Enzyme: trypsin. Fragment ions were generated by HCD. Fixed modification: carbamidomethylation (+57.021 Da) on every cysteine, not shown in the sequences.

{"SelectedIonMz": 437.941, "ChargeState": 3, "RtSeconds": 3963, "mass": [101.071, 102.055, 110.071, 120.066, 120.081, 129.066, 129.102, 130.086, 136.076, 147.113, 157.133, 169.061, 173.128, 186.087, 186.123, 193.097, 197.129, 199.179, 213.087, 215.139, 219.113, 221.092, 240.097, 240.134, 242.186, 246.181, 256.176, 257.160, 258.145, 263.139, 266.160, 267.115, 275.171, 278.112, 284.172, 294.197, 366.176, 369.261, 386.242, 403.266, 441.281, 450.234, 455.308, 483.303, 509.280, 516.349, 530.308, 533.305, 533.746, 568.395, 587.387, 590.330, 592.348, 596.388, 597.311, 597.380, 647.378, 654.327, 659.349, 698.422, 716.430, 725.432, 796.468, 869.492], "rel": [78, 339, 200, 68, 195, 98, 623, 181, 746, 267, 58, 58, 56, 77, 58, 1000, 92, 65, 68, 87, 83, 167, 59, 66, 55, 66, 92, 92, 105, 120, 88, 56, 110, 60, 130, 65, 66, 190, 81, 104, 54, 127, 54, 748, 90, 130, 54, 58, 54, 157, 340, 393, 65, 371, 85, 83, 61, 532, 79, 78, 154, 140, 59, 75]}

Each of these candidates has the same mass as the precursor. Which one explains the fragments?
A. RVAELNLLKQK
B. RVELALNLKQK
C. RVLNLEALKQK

Chosen: C (RVLNLEALKQK).

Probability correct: 0.99
Marked peaks:
| m/z | ion |
|---|---|
| 483.303 | b4 |
| 129.102 | y1-H2O |
| 596.388 | b5 |
| 587.387 | y5 |
| 102.055 | imm E |
| 147.113 | y1 |
| 120.081 | b2-NH3++ |
| 369.261 | b3 |
| 130.086 | y1-NH3 |
| 568.395 | a5 |
| 716.430 | y6 |
| 725.432 | b6 |
| 516.349 | y4 |
| 275.171 | y2 |
| 258.145 | y2-NH3 |
| 403.266 | y3 |
| 256.176 | b2 |
| 257.160 | y2-H2O |
| 386.242 | y3-NH3 |
| 698.422 | y6-H2O |
| 101.071 | imm Q |
| 294.197 | y5++ |
| 796.468 | b7 |
| 455.308 | a4 |
| 441.281 | internal-ALKQ |